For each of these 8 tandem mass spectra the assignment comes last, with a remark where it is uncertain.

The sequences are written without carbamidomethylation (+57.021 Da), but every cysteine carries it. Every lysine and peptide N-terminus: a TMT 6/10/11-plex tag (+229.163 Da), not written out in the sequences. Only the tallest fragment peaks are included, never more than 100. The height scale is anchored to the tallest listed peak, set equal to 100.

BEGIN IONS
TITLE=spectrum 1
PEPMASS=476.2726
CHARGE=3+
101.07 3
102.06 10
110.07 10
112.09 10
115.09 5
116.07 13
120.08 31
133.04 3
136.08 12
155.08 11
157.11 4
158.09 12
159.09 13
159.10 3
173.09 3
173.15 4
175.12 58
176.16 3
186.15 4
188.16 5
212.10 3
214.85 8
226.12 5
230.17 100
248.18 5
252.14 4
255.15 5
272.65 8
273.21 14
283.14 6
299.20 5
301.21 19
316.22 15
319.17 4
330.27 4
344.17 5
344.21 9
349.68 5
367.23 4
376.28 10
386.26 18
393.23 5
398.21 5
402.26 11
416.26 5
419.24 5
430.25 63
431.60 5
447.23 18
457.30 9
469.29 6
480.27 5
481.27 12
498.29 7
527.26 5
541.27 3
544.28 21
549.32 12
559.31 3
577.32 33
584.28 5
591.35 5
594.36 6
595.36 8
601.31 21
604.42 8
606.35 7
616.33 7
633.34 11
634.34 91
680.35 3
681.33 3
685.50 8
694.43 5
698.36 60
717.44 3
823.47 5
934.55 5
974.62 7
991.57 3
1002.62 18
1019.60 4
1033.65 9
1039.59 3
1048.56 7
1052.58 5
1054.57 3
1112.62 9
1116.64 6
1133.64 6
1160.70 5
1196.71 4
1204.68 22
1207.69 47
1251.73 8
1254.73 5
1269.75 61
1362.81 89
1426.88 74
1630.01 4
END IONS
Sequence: no reliable match

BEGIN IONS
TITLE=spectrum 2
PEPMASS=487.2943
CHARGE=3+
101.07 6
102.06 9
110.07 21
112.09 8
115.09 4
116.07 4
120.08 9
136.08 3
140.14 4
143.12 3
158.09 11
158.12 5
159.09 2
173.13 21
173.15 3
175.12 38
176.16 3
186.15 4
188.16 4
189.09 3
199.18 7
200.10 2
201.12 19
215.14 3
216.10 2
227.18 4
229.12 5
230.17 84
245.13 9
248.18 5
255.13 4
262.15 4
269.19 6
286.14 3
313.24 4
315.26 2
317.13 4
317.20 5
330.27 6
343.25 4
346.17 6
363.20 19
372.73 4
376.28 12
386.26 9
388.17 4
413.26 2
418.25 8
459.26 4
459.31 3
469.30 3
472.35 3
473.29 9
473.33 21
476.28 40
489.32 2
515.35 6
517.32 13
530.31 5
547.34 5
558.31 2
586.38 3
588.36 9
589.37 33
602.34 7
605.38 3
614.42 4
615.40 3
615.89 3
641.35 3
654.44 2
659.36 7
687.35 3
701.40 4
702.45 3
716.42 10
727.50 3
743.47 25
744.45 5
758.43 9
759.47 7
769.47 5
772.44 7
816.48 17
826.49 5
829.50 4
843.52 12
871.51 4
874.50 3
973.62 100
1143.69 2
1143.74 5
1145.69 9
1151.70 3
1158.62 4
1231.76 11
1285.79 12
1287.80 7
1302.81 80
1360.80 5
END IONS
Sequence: no reliable match

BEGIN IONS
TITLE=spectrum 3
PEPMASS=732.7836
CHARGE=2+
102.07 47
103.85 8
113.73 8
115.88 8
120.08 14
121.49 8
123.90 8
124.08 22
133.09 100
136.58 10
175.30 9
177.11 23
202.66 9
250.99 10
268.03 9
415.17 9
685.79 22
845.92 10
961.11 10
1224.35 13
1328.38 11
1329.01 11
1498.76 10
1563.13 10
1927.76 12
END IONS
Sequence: unknown

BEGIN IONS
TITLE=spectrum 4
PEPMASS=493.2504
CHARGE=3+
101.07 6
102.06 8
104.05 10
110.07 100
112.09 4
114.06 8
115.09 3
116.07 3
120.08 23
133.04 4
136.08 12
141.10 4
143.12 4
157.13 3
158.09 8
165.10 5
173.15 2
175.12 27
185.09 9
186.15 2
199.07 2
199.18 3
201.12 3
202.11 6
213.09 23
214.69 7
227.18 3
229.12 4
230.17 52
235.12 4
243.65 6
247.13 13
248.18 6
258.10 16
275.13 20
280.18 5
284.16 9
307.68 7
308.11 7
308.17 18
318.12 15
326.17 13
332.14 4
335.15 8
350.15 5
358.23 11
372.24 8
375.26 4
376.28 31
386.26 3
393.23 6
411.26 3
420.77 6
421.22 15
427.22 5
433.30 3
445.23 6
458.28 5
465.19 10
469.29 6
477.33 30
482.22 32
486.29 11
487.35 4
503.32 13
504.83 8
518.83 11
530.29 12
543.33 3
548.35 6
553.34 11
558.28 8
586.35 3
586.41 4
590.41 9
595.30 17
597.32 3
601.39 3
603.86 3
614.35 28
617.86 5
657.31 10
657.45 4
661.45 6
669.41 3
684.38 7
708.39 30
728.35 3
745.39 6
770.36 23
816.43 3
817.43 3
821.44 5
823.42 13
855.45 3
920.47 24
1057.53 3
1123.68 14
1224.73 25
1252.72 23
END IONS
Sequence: no confident match

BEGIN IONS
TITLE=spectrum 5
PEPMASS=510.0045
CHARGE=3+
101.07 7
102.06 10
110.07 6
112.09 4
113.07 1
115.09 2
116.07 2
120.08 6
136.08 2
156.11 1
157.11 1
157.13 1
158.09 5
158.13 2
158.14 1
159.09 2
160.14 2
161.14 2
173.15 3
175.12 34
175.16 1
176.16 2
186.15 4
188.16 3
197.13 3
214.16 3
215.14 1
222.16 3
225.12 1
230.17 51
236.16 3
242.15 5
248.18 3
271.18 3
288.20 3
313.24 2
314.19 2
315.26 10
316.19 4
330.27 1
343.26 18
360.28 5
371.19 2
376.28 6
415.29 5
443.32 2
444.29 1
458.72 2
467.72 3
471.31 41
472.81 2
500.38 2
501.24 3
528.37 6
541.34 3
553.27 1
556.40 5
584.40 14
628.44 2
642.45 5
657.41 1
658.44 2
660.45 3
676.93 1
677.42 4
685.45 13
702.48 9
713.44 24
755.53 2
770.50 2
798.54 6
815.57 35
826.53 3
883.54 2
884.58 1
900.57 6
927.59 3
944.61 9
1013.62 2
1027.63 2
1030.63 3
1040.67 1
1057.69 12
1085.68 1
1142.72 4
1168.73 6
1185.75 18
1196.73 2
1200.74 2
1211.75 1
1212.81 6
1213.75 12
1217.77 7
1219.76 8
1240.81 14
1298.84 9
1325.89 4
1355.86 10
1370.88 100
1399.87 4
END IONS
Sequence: LQIEIGKLR
Certainty: 0.99
Species: Homo sapiens
Peak assignments: 175.12 (y_1), 288.20 (y_2), 702.48 (y_4), 815.57 (y_5), 944.61 (y_6), 472.81 (y_6^2), 1057.69 (y_7), 1185.75 (y_8), 343.26 (b_1), 471.31 (b_2), 584.40 (b_3), 713.44 (b_4), 826.53 (b_5), 883.54 (b_6), 1240.81 (b_7), 157.11 (y_1-H2O), 158.09 (y_1-NH3), 271.18 (y_2-NH3), 628.44 (y_3-NH3), 685.45 (y_4-NH3), 798.54 (y_5-NH3), 927.59 (y_6-NH3), 1040.67 (y_7-NH3), 1168.73 (y_8-NH3), 315.26 (a_1), 443.32 (a_2), 556.40 (a_3), 1212.81 (a_7), 214.16 (internal QI-CO), 242.15 (internal QI), 371.19 (internal QIE), 415.29 (internal GK), 528.37 (internal IGK), 657.41 (internal EIGK), 101.07 (imm(Q)), 102.06 (imm(E)), 112.09 (imm(R-NH3)), 230.17 (cleaved tag)

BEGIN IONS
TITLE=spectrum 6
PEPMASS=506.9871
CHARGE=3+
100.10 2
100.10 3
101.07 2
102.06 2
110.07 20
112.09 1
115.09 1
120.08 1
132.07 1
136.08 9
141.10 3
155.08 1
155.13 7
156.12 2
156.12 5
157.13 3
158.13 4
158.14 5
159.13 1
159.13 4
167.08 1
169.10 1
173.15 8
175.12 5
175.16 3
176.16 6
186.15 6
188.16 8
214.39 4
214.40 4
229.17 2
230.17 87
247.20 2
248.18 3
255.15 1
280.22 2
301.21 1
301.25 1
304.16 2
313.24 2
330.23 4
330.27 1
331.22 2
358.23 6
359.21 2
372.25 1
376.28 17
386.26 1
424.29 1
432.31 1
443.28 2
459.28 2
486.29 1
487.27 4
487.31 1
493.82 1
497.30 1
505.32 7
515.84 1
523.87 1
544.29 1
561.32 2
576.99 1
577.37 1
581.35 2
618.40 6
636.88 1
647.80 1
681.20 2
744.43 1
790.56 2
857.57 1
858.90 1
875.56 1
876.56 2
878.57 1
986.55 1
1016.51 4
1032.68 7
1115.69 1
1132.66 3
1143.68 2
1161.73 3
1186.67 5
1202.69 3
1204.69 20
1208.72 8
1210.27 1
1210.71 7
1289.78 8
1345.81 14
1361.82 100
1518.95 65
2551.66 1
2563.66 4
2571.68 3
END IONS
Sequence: QEGKLEK
Certainty: 0.90
Species: Homo sapiens
Peak assignments: 376.28 (y_1), 505.32 (y_2), 618.40 (y_3), 1032.68 (y_5), 1161.73 (y_6), 358.23 (b_1), 487.27 (b_2), 544.29 (b_3), 1143.68 (b_6), 487.31 (y_2-H2O), 330.23 (a_1), 459.28 (a_2), 1115.69 (a_6), 1518.95 (prec), 101.07 (imm(Q)), 102.06 (imm(E)), 230.17 (cleaved tag)

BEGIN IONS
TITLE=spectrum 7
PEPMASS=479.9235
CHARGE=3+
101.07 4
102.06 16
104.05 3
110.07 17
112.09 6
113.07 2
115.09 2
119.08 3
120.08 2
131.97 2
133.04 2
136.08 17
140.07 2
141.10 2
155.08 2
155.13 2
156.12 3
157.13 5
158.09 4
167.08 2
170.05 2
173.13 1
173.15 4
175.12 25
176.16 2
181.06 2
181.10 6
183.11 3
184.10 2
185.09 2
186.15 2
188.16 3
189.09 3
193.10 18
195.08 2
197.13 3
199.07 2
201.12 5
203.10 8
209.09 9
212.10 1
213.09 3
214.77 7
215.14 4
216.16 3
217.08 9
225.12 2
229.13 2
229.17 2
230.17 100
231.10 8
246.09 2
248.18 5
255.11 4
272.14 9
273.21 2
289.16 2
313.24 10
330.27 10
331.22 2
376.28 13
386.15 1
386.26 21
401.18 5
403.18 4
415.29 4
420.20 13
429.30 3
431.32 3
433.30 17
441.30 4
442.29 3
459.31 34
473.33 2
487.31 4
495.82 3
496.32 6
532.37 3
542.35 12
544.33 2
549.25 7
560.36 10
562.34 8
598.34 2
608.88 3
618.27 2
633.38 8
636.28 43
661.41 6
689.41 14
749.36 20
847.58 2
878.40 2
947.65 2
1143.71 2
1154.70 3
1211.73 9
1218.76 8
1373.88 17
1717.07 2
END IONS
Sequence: no reliable match

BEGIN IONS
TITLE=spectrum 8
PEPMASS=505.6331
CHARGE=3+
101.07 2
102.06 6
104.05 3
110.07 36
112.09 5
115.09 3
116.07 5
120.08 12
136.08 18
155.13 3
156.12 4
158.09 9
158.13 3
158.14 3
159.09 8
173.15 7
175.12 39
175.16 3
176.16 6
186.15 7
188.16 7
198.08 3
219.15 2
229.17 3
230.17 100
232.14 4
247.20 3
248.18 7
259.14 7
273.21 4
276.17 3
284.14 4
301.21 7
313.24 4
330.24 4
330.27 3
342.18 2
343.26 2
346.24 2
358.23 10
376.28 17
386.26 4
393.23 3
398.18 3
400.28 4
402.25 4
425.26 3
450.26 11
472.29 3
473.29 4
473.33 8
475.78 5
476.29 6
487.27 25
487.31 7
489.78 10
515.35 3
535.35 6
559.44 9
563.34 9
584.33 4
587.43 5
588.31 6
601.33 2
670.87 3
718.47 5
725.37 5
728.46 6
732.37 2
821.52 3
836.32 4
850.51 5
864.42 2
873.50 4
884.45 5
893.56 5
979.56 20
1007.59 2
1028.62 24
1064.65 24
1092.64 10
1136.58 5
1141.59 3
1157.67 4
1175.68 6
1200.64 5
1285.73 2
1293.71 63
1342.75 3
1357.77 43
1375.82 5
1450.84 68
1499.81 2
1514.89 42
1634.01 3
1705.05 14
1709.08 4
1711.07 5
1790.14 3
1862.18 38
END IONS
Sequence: QEPWNVKR
Certainty: 0.70
Peak assignments: 175.12 (y_1), 1028.62 (y_6), 1157.67 (y_7), 358.23 (b_1), 487.27 (b_2), 584.33 (b_3), 884.45 (b_5), 158.09 (y_1-NH3), 515.35 (y_2-NH3), 728.46 (y_4-NH3), 330.24 (a_1), 1514.89 (prec), 101.07 (imm(Q)), 102.06 (imm(E)), 112.09 (imm(R-NH3)), 159.09 (imm(W)), 230.17 (cleaved tag)

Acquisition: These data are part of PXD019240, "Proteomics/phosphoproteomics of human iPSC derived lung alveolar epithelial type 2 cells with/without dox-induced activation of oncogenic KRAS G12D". The origin of the sample is Homo sapiens. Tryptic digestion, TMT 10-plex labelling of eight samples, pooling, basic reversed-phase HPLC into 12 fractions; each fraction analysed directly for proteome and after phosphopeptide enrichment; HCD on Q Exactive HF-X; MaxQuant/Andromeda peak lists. For digestion, trypsin was used. Data were collected on Q Exactive HF-X. Peaks come from MaxQuant's processed lists, in which most multiply charged fragments are given as 1+.